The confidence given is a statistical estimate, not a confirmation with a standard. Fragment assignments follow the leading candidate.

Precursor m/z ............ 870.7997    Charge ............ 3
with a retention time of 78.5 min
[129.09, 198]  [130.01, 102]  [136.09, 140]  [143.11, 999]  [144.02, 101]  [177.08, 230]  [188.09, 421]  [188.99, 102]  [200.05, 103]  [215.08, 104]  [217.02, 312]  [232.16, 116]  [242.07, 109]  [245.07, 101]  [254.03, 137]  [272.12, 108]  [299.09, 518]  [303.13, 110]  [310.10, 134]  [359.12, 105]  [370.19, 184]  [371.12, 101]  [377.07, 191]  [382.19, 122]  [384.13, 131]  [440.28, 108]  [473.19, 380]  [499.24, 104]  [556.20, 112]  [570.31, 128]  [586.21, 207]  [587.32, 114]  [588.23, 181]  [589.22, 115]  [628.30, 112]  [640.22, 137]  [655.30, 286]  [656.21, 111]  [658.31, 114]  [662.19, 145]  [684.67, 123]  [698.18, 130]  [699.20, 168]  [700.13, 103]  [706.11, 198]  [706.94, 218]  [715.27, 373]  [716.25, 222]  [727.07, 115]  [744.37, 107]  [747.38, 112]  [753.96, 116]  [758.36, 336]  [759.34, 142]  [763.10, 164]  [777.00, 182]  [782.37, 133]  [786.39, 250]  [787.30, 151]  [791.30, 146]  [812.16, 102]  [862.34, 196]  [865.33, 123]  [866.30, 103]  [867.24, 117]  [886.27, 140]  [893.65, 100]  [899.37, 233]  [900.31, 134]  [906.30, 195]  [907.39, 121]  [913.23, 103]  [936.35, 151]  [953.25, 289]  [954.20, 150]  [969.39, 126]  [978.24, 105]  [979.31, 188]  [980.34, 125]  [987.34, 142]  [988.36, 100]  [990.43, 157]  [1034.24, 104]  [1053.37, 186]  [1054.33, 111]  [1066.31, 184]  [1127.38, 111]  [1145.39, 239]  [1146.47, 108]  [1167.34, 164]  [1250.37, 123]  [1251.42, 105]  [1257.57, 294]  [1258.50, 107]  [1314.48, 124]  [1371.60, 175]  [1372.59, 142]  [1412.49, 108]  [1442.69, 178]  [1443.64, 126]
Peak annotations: {"y2": 232.16, "y3": 303.13, "y5": 473.19, "y6": 588.23, "y8": 758.36, "y9": 886.27, "y10": 987.34, "y12": 1145.39, "b2": 272.12, "b5": 556.20, "b6": 655.30, "b9": 936.35, "y2-NH3": 215.08, "b2-H2O": 254.03, "b3-H2O": 382.19, "b6 iso1": 656.21, "y8 iso1": 759.34, "y10 iso1": 988.36, "y12 iso1": 1146.47}
Best hit: VD[+57.0215]KGVVPLAGTLEEGTTQGLDGLAGR
Conf.: tentative
Close rivals: [+57.0215]-VDKGVVPLAGTLEEGTTQGLDGLAGR, doubtful
Too few site-determining ions to place the modification firmly.
Precursor neutral mass: 2609.377 Da

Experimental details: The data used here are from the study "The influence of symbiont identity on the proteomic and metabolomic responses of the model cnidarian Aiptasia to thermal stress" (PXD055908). Sample from Exaiptasia diaphana. Experimental condition: material: host tissue fraction (symbionts removed). Proteins were cut into peptides with trypsin. These are HCD spectra acquired on Orbitrap Fusion Lumos. MS2 resolution: low (0.5 m/z tolerance).